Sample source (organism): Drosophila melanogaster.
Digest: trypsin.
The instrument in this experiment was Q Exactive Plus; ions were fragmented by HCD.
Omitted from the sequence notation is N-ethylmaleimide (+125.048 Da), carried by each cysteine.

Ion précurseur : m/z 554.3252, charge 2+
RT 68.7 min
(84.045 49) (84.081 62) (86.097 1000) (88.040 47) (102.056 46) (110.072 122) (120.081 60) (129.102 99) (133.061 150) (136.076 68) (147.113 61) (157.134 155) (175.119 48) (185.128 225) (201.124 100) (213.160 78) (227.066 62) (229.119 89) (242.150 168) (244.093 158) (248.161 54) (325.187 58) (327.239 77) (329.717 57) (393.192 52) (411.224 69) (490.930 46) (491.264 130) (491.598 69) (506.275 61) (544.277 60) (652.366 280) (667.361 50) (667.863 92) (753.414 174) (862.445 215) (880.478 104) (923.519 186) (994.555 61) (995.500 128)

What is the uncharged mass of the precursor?
1106.636 Da = 2 × (m/z − 1.00728).

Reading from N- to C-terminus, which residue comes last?
Arginine, written R.

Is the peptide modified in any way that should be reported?
The answer is yes: a heavy SILAC label on R10.

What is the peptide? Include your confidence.
IAGLTPEQIR(+10.01), very high, 99%

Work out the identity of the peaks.
84.045: Imm-E-H2O, 86.097: Imm-L/I, 102.056: Imm-E, 157.134: a2, 185.128: b2, 242.150: b3, 652.366: y5, 753.414: y6, 923.519: b9, 994.555: y9